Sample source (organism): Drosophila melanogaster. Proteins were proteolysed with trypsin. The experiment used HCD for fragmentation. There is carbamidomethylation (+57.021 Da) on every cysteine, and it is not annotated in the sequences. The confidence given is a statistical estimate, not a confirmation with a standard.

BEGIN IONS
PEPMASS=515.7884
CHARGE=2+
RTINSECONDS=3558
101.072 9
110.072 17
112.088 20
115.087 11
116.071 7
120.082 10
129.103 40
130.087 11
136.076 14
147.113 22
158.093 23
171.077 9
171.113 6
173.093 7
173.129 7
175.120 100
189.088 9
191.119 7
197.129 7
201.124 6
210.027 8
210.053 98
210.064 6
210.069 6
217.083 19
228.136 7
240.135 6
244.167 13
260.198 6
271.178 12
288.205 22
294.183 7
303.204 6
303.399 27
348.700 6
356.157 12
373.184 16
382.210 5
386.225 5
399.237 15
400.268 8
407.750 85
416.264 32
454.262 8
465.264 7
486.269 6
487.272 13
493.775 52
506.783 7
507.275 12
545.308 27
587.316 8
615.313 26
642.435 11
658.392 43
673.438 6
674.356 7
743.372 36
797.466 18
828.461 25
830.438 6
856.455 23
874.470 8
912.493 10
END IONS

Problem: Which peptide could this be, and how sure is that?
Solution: TDRLEQLR (secure, 99%)

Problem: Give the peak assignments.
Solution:
175.120  y1
288.205  y2
416.264  y3
545.308  y4
658.392  y5
407.750  y6^2
465.264  y7^2
217.083  b2
373.184  b3
486.269  b4
615.313  b5
743.372  b6
856.455  b7
158.093  y1-NH3
271.178  y2-NH3
399.237  y3-NH3
797.466  y6-NH3
912.493  y7-NH3
356.157  b3-NH3
189.088  a2
587.316  a5
828.461  a7
506.783  parent-H2O^2
507.275  parent-NH3^2
101.072  immonium Q
112.088  immonium R-NH3

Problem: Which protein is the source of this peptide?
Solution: SD06635p (CG10962, Q95R56), residues 40 to 47; the same sequence is also encoded elsewhere (other genes: 1).

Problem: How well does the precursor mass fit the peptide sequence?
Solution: Since the calculated m/z is 515.7856, the error works out to +5.4 ppm.

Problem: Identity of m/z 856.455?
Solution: Assignment for m/z 856.455: b7, i.e. the first 7 residues (TDRLEQL), charge 1+.